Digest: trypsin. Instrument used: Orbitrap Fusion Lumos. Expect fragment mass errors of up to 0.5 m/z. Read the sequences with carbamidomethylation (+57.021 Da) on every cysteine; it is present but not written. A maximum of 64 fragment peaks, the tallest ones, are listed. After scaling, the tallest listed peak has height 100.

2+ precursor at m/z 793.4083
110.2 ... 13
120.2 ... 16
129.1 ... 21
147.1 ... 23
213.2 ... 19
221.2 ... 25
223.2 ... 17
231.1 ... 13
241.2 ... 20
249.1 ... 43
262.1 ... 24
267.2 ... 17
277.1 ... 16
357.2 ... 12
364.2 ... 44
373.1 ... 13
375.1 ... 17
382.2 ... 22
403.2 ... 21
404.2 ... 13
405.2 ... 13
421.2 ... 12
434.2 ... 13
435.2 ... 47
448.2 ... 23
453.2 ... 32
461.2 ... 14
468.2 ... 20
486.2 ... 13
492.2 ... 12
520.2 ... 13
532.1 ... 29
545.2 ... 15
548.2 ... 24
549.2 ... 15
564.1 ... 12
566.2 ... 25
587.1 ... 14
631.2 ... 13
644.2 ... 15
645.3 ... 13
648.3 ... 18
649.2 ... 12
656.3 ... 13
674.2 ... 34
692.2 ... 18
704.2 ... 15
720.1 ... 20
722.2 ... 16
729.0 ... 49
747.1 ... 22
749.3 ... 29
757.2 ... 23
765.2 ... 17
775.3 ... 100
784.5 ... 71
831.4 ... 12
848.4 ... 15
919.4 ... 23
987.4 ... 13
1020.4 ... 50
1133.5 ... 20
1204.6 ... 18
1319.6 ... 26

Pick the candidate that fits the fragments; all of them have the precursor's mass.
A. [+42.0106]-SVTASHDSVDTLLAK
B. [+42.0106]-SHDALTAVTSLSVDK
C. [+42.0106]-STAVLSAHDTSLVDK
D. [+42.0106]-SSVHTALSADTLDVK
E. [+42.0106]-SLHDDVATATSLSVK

B. Matching b and y ions: 4 for A, 18 for B, 6 for C, 6 for D and 4 for E.

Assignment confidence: fairly confident, 90%
Peak annotations: 147.1 [y1], 262.1 [y2], 448.2 [y4], 648.3 [y6], 749.3 [y7], 375.1 [y7^2], 848.4 [y8], 919.4 [y9], 1020.4 [y10], 1133.5 [y11], 1204.6 [y12], 1319.6 [y13], 729.0 [y14^2], 382.2 [b3], 453.2 [b4], 566.2 [b5], 129.1 [y1-H2O], 831.4 [y8-NH3], 249.1 [b2-H2O], 364.2 [b3-H2O], 435.2 [b4-H2O], 548.2 [b5-H2O], 784.5 [prec-H2O^2]